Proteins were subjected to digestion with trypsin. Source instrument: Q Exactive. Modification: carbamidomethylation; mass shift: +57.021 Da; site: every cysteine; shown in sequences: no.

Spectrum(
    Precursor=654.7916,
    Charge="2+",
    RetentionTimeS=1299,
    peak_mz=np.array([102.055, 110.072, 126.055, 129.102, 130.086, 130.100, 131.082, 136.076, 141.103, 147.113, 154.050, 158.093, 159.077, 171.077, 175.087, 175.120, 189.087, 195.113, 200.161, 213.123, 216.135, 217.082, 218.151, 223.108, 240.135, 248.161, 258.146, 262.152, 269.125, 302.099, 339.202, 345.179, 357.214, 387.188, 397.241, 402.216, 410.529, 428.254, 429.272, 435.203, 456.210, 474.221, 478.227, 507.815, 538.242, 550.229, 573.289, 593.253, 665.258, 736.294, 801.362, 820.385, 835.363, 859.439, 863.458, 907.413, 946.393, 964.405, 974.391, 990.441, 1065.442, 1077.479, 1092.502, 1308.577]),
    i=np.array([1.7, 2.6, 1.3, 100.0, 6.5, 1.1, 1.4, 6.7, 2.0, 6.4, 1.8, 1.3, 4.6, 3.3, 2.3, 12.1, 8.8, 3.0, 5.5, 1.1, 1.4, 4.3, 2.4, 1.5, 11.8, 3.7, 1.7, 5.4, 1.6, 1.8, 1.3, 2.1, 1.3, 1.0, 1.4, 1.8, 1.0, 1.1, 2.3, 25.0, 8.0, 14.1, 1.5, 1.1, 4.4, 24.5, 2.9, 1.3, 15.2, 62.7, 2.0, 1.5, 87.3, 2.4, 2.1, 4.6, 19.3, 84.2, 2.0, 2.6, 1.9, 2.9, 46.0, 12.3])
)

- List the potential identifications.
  {"SEKEVADDMER": 0.99}

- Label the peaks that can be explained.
  102.06: Imm-E | 158.09: y1-NH3 | 175.12: y1 | 189.09: a2 | 217.08: b2 | 240.14: EK-H2O internal | 258.15: EK internal | 302.10: ADD internal | 339.20: KEV-H2O internal | 345.18: b3 | 357.21: KEV internal | 387.19: EKE internal | 428.25: KEVA internal | 435.20: y3 | 456.21: b4-H2O | 474.22: b4 | 538.24: y9-NH3^2+ | 550.23: y4 | 573.29: b5 | 665.26: y5 | 736.29: y6 | 835.36: y7 | 946.39: y8-H2O | 964.41: y8 | 1092.50: y9 | 1308.58: prec

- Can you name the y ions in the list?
  y1, y3, y4, y5, y6, y7, y8 and y9.

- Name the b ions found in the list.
  b2, b3, b4 and b5.

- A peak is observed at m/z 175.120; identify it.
  m/z 175.120 corresponds to y1, i.e. the last residue (R), charge 1+.